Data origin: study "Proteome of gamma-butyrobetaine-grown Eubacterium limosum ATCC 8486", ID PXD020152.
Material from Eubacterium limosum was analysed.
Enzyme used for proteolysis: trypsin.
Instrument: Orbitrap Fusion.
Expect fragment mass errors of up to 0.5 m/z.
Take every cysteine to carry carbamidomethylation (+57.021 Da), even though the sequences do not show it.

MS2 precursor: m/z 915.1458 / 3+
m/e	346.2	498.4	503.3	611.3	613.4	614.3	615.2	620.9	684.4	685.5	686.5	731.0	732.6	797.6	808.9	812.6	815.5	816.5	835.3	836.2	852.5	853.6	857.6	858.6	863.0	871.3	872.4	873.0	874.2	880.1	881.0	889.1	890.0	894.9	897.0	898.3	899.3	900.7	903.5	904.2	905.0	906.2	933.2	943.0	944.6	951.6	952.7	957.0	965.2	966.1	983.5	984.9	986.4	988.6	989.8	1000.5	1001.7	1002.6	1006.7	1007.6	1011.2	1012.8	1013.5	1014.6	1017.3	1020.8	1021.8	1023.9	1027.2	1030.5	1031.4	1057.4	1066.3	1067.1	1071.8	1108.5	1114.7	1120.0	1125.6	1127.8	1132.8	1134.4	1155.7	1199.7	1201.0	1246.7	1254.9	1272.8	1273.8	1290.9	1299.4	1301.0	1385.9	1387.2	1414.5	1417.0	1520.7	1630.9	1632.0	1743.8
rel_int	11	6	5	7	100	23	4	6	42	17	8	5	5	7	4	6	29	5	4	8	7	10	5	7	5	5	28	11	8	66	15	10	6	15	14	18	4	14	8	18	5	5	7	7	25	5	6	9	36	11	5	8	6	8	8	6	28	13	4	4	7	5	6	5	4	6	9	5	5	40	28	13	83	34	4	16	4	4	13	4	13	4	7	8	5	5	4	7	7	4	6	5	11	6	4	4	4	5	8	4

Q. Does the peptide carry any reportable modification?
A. Nope.

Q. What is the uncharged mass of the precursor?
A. With 1.00728 as the proton mass, (m/z − 1.00728) × 3 = 2742.416 Da.

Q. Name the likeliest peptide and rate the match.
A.
  VGLVELADGGTLFLDEIGEMAPGLQAK | 0.99

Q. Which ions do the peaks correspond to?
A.
* 346.2 = y3
* 611.3 = b6
* 613.4 = y6
* 614.3 = y6 isotope
* 684.4 = y7
* 685.5 = y7 isotope
* 815.5 = y8
* 816.5 = y8 isotope
* 872.4 = b17++
* 900.7 = b18++
* 944.6 = y9
* 965.2 = b19++
* 983.5 = y10-H2O
* 1001.7 = y10
* 1002.6 = y10 isotope
* 1021.8 = b20-H2O++
* 1030.5 = b20++
* 1057.4 = b21-H2O++
* 1066.3 = b21++
* 1125.6 = b12
* 1199.7 = b24++
* 1272.8 = b13
* 1273.8 = b13 isotope
* 1385.9 = b14

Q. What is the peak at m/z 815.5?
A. m/z 815.5 is assigned as y8, that is, the last 8 residues (MAPGLQAK), charge 1+.

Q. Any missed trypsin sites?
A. No.